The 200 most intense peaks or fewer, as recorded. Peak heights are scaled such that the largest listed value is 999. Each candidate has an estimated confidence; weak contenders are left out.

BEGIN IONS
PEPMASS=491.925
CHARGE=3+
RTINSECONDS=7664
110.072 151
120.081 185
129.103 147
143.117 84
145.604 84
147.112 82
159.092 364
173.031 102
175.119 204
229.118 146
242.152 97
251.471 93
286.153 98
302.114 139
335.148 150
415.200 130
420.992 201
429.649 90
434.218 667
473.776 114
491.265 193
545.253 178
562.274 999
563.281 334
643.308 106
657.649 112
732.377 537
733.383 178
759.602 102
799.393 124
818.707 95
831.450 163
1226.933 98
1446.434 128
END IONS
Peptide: LDWVEVGLQVC[+57.0215]R
Assignment confidence: confident, 99%
Alternative assignments: none close
PTMs: carbamidomethylation on C11
Calculated mass: 1472.7446 Da
Explained intensity: 69%
Bond coverage: 9 of 11
Organism: Homo sapiens
Order not shown by the fragments: L1-D2, V4-E5
Peak identities:
159.092 → immonium W
175.119 → y1
229.118 → b2
242.152 → int LQ
286.153 → int WV
302.114 → int DW
335.148 → y2
415.200 → b3
434.218 → y3
545.253 → y4-NH3
562.274 → y4
563.281 → y4 M+1
643.308 → b5
732.377 → y6
733.383 → y6 M+1
799.393 → b7
831.450 → y7

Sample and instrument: Sample species: Homo sapiens. Experimental condition: strain: HEK293T; material: cells. The peptides come from proteins digested with trypsin. Note that fragmentation was by HCD.